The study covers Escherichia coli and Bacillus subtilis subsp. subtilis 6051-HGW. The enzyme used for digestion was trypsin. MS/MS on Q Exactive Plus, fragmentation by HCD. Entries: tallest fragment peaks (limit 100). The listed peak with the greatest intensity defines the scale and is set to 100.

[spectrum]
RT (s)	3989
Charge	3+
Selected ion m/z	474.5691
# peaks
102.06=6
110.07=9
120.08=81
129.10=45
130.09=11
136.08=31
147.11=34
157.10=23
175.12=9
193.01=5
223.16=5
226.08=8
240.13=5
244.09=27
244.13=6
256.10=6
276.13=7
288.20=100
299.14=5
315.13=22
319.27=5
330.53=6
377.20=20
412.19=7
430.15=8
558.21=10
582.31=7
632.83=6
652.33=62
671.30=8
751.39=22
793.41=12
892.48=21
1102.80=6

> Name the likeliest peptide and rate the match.
NEADQLVFQTEK
Confidence in the match: very strong
Competing matches: none close

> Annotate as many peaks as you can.
120.08: immonium F, 652.33: y(5), 129.10: y(1)-H2O, 147.11: y(1), 244.09: b(2), 751.39: y(6), 315.13: b(3), 377.20: y(3), 130.09: y(1)-NH3, 558.21: b(5), 226.08: b(2)-H2O, 430.15: b(4), 671.30: b(6), 276.13: int FQ, 244.13: y(4)-H2O 2+, 102.06: immonium E

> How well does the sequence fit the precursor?
Calculated m/z: 474.5684; error: +1.4 ppm.

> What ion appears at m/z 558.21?
m/z 558.21 is labelled b(5), which refers to the first 5 residues (NEADQ), charge 1+.

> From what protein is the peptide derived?
Chaperone protein DnaK (dnaK, P17820, Bacillus subtilis), residues 507 to 518.

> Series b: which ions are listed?
b2, b3, b4, b5 and b6.